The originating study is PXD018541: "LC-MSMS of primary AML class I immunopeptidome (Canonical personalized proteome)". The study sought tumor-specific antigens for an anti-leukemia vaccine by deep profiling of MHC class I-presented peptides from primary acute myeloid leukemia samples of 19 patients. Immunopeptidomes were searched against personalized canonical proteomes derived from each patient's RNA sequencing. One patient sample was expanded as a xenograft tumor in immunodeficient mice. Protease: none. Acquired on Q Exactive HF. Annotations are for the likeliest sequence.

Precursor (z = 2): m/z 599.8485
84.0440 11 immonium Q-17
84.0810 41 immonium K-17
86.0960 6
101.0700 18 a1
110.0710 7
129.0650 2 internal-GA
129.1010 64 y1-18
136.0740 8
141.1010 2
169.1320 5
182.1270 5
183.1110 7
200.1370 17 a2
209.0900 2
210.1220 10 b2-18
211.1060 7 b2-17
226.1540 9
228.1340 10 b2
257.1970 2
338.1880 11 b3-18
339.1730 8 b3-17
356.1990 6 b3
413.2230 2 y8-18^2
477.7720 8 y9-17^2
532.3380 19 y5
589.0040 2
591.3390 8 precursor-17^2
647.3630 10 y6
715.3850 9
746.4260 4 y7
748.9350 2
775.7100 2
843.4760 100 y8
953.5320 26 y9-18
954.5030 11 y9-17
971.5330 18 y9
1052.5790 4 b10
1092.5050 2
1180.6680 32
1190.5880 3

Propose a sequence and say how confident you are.
QVQPVDGATRK 99%

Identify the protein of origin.
UPF0488 protein C8orf33 (C8orf33, Q9H7E9), residues 189 to 199.

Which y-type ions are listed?
y5, y6, y7, y8 and y9.